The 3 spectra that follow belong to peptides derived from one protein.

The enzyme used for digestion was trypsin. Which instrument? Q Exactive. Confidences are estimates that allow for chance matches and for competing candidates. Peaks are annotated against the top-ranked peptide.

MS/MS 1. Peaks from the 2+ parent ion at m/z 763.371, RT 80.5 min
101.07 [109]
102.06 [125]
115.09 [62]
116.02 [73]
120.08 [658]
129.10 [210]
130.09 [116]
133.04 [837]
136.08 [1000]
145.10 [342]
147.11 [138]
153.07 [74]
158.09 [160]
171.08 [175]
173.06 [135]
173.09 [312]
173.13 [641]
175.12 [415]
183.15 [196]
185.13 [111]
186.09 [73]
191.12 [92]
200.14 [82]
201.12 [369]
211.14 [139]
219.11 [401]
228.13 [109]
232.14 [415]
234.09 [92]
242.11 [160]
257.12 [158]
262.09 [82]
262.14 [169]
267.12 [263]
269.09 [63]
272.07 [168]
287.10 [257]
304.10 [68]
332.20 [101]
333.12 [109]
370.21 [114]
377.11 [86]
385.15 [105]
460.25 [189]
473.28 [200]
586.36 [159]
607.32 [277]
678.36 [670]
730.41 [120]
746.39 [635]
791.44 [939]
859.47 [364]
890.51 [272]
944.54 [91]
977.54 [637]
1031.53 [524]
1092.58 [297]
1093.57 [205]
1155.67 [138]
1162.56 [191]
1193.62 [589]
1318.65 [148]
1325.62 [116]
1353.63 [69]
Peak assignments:
- 791.44: y7
- 133.04: imm. C(cam)
- 678.36: y6
- 120.08: imm. F
- 977.54: y9
- 1193.62: y11
- 232.14: y2
- 175.12: y1
- 145.10: a2
- 173.09: b2
- 1092.58: y10
- 607.32: y5
- 890.51: y8
- 460.25: y4
- 158.09: y1-NH3
- 102.06: imm. E
- 333.12: b3
- 332.20: internal IAF
- 377.11: internal C[Carbamidomethyl]TD
Rank 1: TAC[Carbamidomethyl]TDSVIAFVEGR, very high, 99%

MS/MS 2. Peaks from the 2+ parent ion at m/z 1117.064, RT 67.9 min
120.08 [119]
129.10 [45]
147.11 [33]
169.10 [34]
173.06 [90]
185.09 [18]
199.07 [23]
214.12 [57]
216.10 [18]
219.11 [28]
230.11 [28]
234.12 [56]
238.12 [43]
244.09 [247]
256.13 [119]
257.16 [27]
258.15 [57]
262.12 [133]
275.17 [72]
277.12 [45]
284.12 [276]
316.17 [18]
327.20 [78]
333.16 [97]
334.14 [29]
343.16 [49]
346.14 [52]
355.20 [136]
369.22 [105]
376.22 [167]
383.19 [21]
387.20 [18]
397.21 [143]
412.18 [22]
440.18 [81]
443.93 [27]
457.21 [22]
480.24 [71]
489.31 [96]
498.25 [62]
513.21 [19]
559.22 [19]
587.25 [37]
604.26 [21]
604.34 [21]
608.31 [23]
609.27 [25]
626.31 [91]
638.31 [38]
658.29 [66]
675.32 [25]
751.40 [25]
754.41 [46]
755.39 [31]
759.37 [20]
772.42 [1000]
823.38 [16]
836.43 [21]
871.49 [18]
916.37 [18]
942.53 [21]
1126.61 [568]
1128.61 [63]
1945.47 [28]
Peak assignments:
- 772.42: y7
- 1126.61: y11
- 284.12: internal PAD
- 244.09: b3
- 376.22: y3
- 397.21: internal PADI
- 355.20: internal VPSA
- 262.12: internal NF
- 256.13: internal PSA
- 120.08: imm. F
- 333.16: internal NFA
- 489.31: y4
- 626.31: internal PADITQ
- 173.06: b2
- 440.18: b5-NH3
- 275.17: y2
- 658.29: b7-NH3
- 258.15: y2-NH3
- 214.12: internal VN
- 234.12: internal NF-CO
- 343.16: b4
- 754.41: y7-H2O
- 277.12: internal FE
- 129.10: y1-H2O
- 238.12: internal PSA-H2O
- 587.25: b6-NH3
- 169.10: internal PA
- 147.11: y1
- 755.39: y7-NH3
- 334.14: internal FEG
- 219.11: internal FA
- 230.11: internal TQ
- 257.16: y2-H2O
- 675.32: b7
- 457.21: b5
- 942.53: y9
- 383.19: internal EGVP
- 604.34: y12-H2O++
- 216.10: a3
- 185.09: internal PS
- 871.49: y8
Rank 1: DGAVNFAFEGVPSAVPADITQK, very high, 99%

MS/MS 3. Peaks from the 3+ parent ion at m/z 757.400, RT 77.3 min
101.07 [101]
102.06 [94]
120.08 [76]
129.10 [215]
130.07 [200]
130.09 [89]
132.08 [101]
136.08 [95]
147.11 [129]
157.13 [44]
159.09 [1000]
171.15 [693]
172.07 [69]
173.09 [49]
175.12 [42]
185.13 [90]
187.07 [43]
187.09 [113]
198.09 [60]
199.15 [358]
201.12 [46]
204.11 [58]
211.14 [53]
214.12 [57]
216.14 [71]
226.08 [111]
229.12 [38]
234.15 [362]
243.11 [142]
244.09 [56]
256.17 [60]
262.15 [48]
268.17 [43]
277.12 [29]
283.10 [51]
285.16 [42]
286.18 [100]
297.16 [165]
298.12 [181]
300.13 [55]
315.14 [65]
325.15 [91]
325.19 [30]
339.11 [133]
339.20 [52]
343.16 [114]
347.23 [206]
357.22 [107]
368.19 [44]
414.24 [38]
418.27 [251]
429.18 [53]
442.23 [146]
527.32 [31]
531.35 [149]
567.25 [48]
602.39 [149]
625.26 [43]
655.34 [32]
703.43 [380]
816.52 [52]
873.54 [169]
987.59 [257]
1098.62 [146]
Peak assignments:
- 159.09: imm. W
- 171.15: a2
- 703.43: y7
- 234.15: y2
- 199.15: b2
- 987.59: y10
- 418.27: y4
- 129.10: y1-H2O
- 347.23: y3
- 873.54: y9
- 531.35: y5
- 602.39: y6
- 442.23: b5
- 1098.62: y11-NH3
- 243.11: internal NQ
- 147.11: y1
- 343.16: internal VEGG
- 226.08: internal EGG-H2O
- 101.07: imm. Q
- 286.18: internal LTA
- 102.06: imm. E
- 185.13: internal AL
- 130.09: y1-NH3
- 216.14: y2-H2O
- 172.07: internal NG
- 256.17: internal ALA
- 214.12: internal VN
- 244.09: internal EGG
- 300.13: internal NQG
- 429.18: internal NQGE
- 816.52: y8
- 173.09: internal TA
- 201.12: y4-NH3++
- 157.13: internal AL-CO
- 187.07: internal EG
- 268.17: internal LTA-H2O
- 285.16: internal NGL
- 414.24: a5
- 229.12: internal VE
- 655.34: b7
Rank 1: VVEGGVNQGEWQNGLTALALSK, very high, 99%

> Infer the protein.
ABC transporter substrate-binding protein PnrA-like domain-containing protein (HMPREF9195_01007, A0AA87NMG1, Treponema medium).

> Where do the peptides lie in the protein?
VVEGGVNQGEWQNGLTALALSK (70-91), TACTDSVIAFVEGR (275-288), DGAVNFAFEGVPSAVPADITQK (301-322).

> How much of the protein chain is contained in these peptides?
Covered: 58 of 340 residues = 17%.